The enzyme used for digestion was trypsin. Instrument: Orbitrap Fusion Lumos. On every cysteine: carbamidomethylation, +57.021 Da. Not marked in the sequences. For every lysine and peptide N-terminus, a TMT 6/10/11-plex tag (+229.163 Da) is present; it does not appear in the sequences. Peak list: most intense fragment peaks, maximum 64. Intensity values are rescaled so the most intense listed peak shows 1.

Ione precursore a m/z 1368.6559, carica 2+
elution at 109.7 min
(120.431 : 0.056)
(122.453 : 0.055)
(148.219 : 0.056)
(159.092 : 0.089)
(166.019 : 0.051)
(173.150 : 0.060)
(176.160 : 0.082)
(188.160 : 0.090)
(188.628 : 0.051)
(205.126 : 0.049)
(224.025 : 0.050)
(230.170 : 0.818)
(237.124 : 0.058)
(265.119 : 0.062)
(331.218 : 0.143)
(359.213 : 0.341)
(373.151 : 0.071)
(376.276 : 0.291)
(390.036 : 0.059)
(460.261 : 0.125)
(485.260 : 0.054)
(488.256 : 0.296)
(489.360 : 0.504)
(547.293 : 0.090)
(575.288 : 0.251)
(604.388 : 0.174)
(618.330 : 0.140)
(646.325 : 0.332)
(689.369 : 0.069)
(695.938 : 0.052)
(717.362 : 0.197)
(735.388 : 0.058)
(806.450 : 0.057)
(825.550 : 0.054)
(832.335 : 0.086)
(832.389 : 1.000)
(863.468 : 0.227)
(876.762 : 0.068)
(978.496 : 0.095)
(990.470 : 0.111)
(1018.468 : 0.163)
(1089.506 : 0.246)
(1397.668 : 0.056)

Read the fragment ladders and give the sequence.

The precursor at m/z 1368.6559 with charge 2+ has a neutral mass of 2735.297 Da.

Start at 19.018 (water plus a proton) and follow the y series from the C-terminus:
y1 376.276: +357.258 = K(+229.16)
y2 489.360: +113.084 = L/I
y3 604.388: +115.028 = D
y5 806.450: +202.062 = a gap consistent with A + M, or D + S
y6 863.468: +57.018 = G
y7 978.496: +115.028 = D
Last y ion to whole peptide (MH+): 1757.81 = an unread stretch

The b series goes from the N-terminus, and its starting value is a proton (1.007):
b1 359.213: +358.206 = E with the terminal +229.16
b2 488.256: +129.043 = E
b3 575.288: +87.032 = S
b4 646.325: +71.037 = A
b5 717.362: +71.037 = A
b6 832.389: +115.027 = D
b7 1018.468: +186.079 = W
b8 1089.506: +71.038 = A

Across the two ladders, b 1089.506 to the complement of y 978.496: 669.31 = an unread stretch

Result: EESAADWA[669.31]DG[202.062]DLK, incomplete where a mass is shown. L stands for leucine or isoleucine, which have the same mass.

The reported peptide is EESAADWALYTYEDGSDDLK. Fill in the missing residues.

669.31 Da is LYTYE, whose residues add up to 669.301.
202.062 Da is SD, whose residues add up to 202.059.
Total: 2735.286 Da calculated, 2735.297 Da from the precursor.

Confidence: 99%
Ions assigned: 376.276: y1 | 489.360: y2 | 604.388: y3 | 806.450: y5 | 863.468: y6 | 978.496: y7 | 359.213: b1 | 488.256: b2 | 575.288: b3 | 646.325: b4 | 717.362: b5 | 832.389: b6 | 1018.468: b7 | 1089.506: b8 | 331.218: a1 | 460.261: a2 | 547.293: a3 | 618.330: a4 | 689.369: a5 | 990.470: a7 | 237.124: int. YT-28 | 265.119: int. YT | 373.151: int. ADW | 159.092: imm W | 230.170: whole tag